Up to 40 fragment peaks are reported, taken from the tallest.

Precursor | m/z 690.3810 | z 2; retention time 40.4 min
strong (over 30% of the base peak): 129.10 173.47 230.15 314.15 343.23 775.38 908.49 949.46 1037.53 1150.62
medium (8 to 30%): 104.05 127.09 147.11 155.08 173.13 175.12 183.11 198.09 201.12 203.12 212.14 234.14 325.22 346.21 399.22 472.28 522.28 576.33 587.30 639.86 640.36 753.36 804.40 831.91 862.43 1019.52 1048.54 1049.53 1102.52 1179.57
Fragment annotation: 147.11 -> y1 +K | 234.14 -> y2 +S | 576.33 -> y5 +TQI | 908.49 -> y8 +GFQ | 1037.53 -> y9 +E | 1150.62 -> y10 +I | 639.86 -> y11^2 +K | 230.15 -> b2 +TK | 343.23 -> b3 +I | 472.28 -> b4 +E | 129.10 -> y1-H2O | 1019.52 -> y9-H2O | 212.14 -> b2-H2O | 325.22 -> b3-H2O | 640.36 -> y11^2 iso1
Suggested sequence: TKIEGFQTQISK
Confidence in the match: high, 99%
PTMs: none
Formula: C61H102N16O20
Monoisotopic mass: 1378.7456 Da
Error: +1.3 ppm
Matched intensity: 52%
Backbone bonds with an ion: 7 of 11
Neutral mass: 1378.747 Da

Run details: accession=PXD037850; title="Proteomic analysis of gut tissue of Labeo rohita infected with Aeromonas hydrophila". Organism(s): Labeo rohita. Recorded for this sample: material: intestine tissue; treatment: vehicle (PBS injection); time: 48 hours post infection. The protease here was trypsin. The peptide ions were fragmented by HCD; the mass spectrometer was Orbitrap Fusion.